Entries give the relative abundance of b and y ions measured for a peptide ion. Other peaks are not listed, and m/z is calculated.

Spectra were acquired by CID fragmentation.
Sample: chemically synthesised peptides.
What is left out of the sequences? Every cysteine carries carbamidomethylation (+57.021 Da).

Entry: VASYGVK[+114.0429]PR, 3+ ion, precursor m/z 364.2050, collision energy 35
136.589 = 9 "y2^2"
171.113 = 21 "b2"
175.119 = 3 "y1"
258.145 = 38 "b3"
272.172 = 85 "y2"
335.703 = 21 "y5^2"
410.222 = 6 "b7^2"
417.235 = 21 "y6^2"
458.748 = 12 "b8^2"
460.751 = 100 "y7^2"
478.230 = 15 "b5"
496.270 = 59 "y8^2"
514.310 = 29 "y3"
577.298 = 6 "b6"
670.399 = 15 "y5"

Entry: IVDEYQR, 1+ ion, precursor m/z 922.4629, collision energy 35
303.178 = 2 "y2"
457.229 = 1 "b4"
466.241 = 24 "y3"
595.283 = 100 "y4"
620.293 = 2 "b5"
710.310 = 5 "y5"
748.351 = 4 "b6"
809.379 = 1 "y6"

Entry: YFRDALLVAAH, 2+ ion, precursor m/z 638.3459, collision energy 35
227.114 = 8 "y2"
298.151 = 11 "y3"
397.219 = 8 "y4"
440.240 = 2 "b7^2"
467.240 = 3 "b3"
483.280 = 2 "y9^2"
489.774 = 7 "b8^2"
510.303 = 5 "y5"
525.293 = 6 "b9^2"
556.814 = 1 "y10^2"
560.811 = 2 "b10^2"
582.267 = 5 "b4"
623.388 = 3 "y6"
653.304 = 2 "b5"
694.425 = 3 "y7"
766.388 = 9 "b6"
809.452 = 2 "y8"
879.472 = 21 "b7"
978.541 = 36 "b8"
1049.578 = 31 "b9"
1120.615 = 100 "b10"

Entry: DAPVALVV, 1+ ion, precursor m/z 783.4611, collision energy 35
383.193 = 1 "b4"
454.230 = 5 "b5"
567.314 = 30 "b6"
597.397 = 9 "y6"
666.382 = 100 "b7"

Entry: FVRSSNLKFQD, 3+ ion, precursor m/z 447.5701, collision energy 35
134.045 = 15 "y1"
245.642 = 7 "b4^2"
247.144 = 20 "b2"
289.158 = 5 "b5^2"
325.679 = 7 "y5^2"
346.180 = 29 "b6^2"
382.701 = 10 "y6^2"
402.722 = 22 "b7^2"
403.245 = 32 "b3"
409.172 = 17 "y3"
426.217 = 5 "y7^2"
466.769 = 5 "b8^2"
490.277 = 2 "b4"
537.267 = 59 "y4"
540.303 = 24 "b9^2"
547.783 = 73 "y9^2"
577.309 = 17 "b5"
597.317 = 32 "y10^2"
604.333 = 100 "b10^2"
650.351 = 24 "y5"
691.352 = 29 "b6"
764.394 = 5 "y6"
804.436 = 20 "b7"

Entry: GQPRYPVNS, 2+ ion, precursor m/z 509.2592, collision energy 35
186.087 = 28 "b2"
220.093 = 13 "y2"
368.193 = 2 "y6^2"
399.716 = 3 "b7^2"
416.214 = 61 "y4"
439.241 = 8 "b4"
456.738 = 53 "b8^2"
579.277 = 5 "y5"
602.305 = 11 "b5"
798.426 = 37 "b7"
832.431 = 100 "y7"

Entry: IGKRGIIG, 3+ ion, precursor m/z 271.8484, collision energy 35
189.123 = 1 "y2"
256.669 = 7 "b5^2"
299.208 = 4 "b3"
302.207 = 1 "y3"
313.211 = 6 "b6^2"
322.216 = 1 "y6^2"
350.727 = 100 "y7^2"
369.753 = 80 "b7^2"

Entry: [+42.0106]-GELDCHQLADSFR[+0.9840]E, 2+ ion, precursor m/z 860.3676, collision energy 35
305.146 = 31 "y2"
342.166 = 16 "b3"
452.214 = 17 "y3"
457.193 = 8 "b4"
483.730 = 7 "y8^2"
498.216 = 8 "b8^2"
533.735 = 4 "b9^2"
539.246 = 29 "y4"
552.259 = 9 "y9^2"
591.248 = 14 "b10^2"
617.224 = 4 "b5"
632.275 = 33 "y10^2"
634.764 = 12 "b11^2"
654.273 = 59 "y5"
689.788 = 12 "y11^2"
708.298 = 19 "b12^2"
725.310 = 30 "y6"
746.330 = 47 "y12^2"
754.282 = 16 "b6"
786.841 = 29 "b13^2"
810.852 = 21 "y13^2"
838.394 = 86 "y7"
882.341 = 14 "b7"
966.453 = 55 "y8"
995.425 = 71 "b8"
1066.462 = 100 "b9"
1103.512 = 39 "y9"
1181.489 = 59 "b10"
1263.542 = 17 "y10"
1268.521 = 61 "b11"
1378.569 = 28 "y11"
1415.590 = 56 "b12"

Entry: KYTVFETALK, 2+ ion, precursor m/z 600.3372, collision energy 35
260.197 = 5 "y2"
292.166 = 15 "b2"
331.234 = 5 "y3"
354.700 = 5 "y6^2"
393.213 = 4 "b3"
432.282 = 20 "y4"
470.742 = 2 "b8^2"
492.282 = 10 "b4"
527.284 = 6 "b9^2"
536.290 = 7 "y9^2"
561.324 = 14 "y5"
639.350 = 4 "b5"
708.393 = 37 "y6"
768.393 = 10 "b6"
807.461 = 26 "y7"
869.440 = 2 "b7"
908.509 = 95 "y8"
940.477 = 10 "b8"
1053.562 = 28 "b9"
1071.572 = 100 "y9"

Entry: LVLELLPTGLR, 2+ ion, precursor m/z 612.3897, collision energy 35
213.160 = 6 "b2"
326.244 = 4 "b3"
345.224 = 1 "y3"
446.272 = 2 "y4"
455.286 = 11 "b4"
506.314 = 26 "y9^2"
543.325 = 100 "y5"
568.370 = 31 "b5"
656.409 = 43 "y6"
681.455 = 60 "b6"
769.493 = 24 "y7"
778.507 = 1 "b7"
898.536 = 15 "y8"
1011.620 = 22 "y9"
1049.661 = 1 "b10"

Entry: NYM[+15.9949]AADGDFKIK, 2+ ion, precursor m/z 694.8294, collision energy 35
260.197 = 9 "y2"
278.114 = 16 "b2"
388.292 = 6 "y3"
425.149 = 28 "b3"
496.186 = 16 "b4"
535.360 = 47 "y4"
556.276 = 59 "y10^2"
565.235 = 3 "b10^2"
567.223 = 19 "b5"
621.777 = 3 "b11^2"
637.808 = 28 "y11^2"
650.387 = 9 "y5"
682.250 = 25 "b6"
707.409 = 100 "y6"
822.436 = 59 "y7"
854.299 = 12 "b8"
893.473 = 62 "y8"
964.510 = 84 "y9"
1001.367 = 6 "b9"
1111.545 = 38 "y10"
1129.462 = 6 "b10"
1242.546 = 25 "b11"